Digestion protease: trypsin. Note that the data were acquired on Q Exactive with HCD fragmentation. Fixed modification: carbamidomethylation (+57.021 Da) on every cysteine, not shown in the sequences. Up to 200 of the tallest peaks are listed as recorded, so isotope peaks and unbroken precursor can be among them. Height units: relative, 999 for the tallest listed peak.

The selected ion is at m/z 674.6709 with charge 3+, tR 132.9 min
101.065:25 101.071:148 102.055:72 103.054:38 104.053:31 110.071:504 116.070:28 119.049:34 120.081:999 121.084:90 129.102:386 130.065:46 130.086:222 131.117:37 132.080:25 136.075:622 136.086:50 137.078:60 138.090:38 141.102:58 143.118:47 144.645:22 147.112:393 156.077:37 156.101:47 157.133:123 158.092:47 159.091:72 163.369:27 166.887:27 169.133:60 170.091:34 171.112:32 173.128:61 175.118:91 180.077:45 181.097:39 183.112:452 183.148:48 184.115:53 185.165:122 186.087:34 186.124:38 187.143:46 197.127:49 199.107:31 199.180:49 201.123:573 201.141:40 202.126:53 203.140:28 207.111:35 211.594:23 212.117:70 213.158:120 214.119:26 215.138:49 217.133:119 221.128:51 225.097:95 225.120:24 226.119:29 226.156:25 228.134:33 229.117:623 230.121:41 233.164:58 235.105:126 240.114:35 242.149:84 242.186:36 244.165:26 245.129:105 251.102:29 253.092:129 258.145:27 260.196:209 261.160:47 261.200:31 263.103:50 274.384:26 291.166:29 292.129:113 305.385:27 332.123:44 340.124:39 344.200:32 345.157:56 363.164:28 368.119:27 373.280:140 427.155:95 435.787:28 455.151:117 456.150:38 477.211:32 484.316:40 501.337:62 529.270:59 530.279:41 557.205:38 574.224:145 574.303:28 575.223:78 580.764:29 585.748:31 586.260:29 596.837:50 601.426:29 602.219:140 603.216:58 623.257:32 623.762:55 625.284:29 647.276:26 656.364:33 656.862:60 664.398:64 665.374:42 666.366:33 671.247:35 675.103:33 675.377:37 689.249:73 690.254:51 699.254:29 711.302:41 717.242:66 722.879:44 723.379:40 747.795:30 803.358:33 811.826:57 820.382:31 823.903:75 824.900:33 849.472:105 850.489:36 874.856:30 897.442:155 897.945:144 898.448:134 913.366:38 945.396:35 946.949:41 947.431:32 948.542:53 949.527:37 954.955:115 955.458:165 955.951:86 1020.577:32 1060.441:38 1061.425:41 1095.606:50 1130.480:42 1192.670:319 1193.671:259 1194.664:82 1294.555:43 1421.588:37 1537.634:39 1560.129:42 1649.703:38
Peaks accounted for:
147.112 y(1) +K
260.196 y(2) +L
373.280 y(3) +L
187.143 y(3)++
501.337 y(4) +Q
664.398 y(5) +Y
849.472 y(7) +NA
948.542 y(8) +V
1095.606 y(9) +F
1192.670 y(10) +P
596.837 y(10)++
665.374 y(11)++ +H
722.879 y(12)++ +D
823.903 y(14)++ +SD
897.442 y(15)++ +F
954.955 y(16)++ +D
229.117 b(2) +ID
1649.703 b(14)
129.102 y(1)-H2O
130.086 y(1)-NH3
242.186 y(2)-H2O
484.316 y(4)-NH3
656.862 y(11)-NH3++
201.123 a(2)
158.092 int. NA-CO
186.087 int. NA
186.124 int. VN-CO
207.111 int. FS-CO
214.119 int. VN
217.133 int. PF-CO
225.097 int. DH-CO
235.105 int. FS
242.149 int. QL
245.129 int. PF
253.092 int. DH
263.103 int. DF
292.129 int. YQ
363.164 int. AYQ
368.119 int. DDH
455.151 int. SDDH
529.270 int. PFVNA
101.071 Imm-Q
110.071 Imm-H
120.081 Imm-F
136.075 Imm-Y
121.084 Imm-F isotope
137.078 Imm-Y isotope
202.126 a(2) isotope
230.121 b(2) isotope
261.200 y(2) isotope
456.150 int. SDDH isotope
530.279 int. PFVNA isotope
723.379 y(12)++ isotope
897.945 y(15)++ isotope
898.448 y(15)++ 2nd isotope
955.458 y(16)++ isotope
1193.671 y(10) isotope
1194.664 y(10) 2nd isotope
Call: IDFSDDHPFVNAYQLLK
How sure: very high, 99%
PTMs: none
Chemical formula: C94H136N22O28
Calculated monoisotopic mass: 2020.9894 Da
Intensity explained: 62%
Order not shown by the fragments: S4-D5, N11-A12